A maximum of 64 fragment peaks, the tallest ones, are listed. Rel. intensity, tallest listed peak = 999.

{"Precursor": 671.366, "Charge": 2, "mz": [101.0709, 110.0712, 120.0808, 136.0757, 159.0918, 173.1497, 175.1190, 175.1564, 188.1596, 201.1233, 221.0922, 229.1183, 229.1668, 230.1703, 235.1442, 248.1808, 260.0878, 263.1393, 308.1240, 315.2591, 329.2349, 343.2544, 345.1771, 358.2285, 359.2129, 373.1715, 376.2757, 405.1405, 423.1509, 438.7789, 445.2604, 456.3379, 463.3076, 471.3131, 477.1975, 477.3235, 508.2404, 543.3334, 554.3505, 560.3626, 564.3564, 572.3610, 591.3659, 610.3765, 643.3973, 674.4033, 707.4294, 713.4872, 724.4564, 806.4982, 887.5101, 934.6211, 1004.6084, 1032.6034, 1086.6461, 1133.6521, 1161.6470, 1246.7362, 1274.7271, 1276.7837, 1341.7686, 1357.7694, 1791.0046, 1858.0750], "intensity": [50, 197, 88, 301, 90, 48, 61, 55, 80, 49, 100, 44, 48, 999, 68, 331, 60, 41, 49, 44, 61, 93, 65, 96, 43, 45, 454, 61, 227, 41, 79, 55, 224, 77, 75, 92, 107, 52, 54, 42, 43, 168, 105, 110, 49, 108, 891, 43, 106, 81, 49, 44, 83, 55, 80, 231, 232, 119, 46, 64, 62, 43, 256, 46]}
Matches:
1) YGSDIVPFSK[TMT6plex]: confident, 99%
PTMs: a TMT 6/10/11-plex tag on K10 | Molecular formula: C60[13C]4H97N12[15N]O18 | Monoisotopic mass: 1340.7179 Da | Share of listed intensity explained: 46% | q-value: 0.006
Ion assignments: 120.0808 [imm. F], 136.0757 [imm. Y], 221.0922 [b2], 230.1703 [cleaved tag], 260.0878 [int(GSD)], 308.1240 [b3], 373.1715 [int(GSDI)], 376.2757 [y1], 405.1405 [b4-H2O], 423.1509 [b4], 463.3076 [y2], 610.3765 [y3], 707.4294 [y4], 806.4982 [y5]

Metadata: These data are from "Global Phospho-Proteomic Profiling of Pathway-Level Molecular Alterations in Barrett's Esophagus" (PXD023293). Taxonomy: Homo sapiens. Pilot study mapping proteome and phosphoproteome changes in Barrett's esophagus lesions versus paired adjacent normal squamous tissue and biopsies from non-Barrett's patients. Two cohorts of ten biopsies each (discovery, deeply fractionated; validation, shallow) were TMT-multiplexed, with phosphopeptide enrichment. Conditions of this sample: material: esophageal biopsy; multiplexed: Barrett's esophagus, paired adjacent normal and non-Barrett's control biopsies. Digestion protease: trypsin. Note that the instrument was Q Exactive HF-X. Charge deconvolution was applied to those fragments whose charge was readable.